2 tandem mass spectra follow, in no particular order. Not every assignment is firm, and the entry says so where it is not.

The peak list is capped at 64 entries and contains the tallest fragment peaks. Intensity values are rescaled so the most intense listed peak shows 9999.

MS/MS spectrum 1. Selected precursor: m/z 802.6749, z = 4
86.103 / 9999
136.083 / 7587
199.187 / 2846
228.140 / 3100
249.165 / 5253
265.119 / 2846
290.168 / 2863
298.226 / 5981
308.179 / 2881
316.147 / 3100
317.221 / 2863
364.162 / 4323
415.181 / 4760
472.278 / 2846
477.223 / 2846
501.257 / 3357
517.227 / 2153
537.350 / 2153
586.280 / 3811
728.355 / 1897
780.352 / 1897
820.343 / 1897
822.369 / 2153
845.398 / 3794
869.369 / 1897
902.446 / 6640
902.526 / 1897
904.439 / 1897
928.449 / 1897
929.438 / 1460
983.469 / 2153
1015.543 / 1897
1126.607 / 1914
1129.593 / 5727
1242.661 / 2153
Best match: IALITGVTGQDGSYLAEYLLNLGYEVHGLK [weak]
Neutral mass: 3206.670 Da
What each peak is: 317.221 = y3; 228.140 = y6³⁺; 902.446 = y8; 1015.543 = y9; 1129.593 = y10; 1242.661 = y11; 1126.607 = b12

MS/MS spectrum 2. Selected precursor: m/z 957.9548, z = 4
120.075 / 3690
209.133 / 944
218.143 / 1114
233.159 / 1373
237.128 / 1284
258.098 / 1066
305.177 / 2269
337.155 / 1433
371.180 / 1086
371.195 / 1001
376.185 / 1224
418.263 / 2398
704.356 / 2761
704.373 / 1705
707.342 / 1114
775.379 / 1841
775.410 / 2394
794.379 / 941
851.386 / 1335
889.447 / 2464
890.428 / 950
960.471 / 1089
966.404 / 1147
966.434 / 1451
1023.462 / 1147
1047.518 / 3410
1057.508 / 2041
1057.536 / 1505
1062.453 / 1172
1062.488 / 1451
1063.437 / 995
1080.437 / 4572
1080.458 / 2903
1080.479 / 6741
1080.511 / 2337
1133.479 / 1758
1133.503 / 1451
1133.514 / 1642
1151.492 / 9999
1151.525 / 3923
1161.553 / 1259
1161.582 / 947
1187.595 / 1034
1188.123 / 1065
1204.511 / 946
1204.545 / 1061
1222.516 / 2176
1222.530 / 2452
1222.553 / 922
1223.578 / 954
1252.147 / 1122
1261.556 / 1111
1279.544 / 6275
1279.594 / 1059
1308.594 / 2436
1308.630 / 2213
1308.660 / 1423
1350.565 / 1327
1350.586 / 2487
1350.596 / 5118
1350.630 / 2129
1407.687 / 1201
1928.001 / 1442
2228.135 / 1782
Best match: (-17.03)-QASITMGPSGNSGAAAAFLDAALAQHVFNSANAGNDLSAK [strong]
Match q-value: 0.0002
Species: Helicobacter pylori
Neutral mass: 3827.790 Da
Order not shown by the fragments: Q1-A17, F18-L19, D20-A21, A22-H26, G34-D36, A39-K40
What each peak is: 218.143 = y2; 305.177 = y3; 418.263 = y4; 704.356 = y7; 775.410 = y8; 889.447 = y9; 960.471 = y10; 1047.518 = y11; 1161.553 = y12; 1308.630 = y13; 1407.687 = y14; 1928.001 = y19; 1057.508 = y21²⁺; 1187.595 = y23²⁺; 1252.147 = b27-H2O²⁺; 371.195 = int. LDAA; 376.185 = int. FLD

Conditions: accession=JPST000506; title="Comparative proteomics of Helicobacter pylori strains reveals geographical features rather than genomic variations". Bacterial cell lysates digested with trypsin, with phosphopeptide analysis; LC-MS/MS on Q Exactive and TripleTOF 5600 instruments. Enzymatic digestion was performed using trypsin.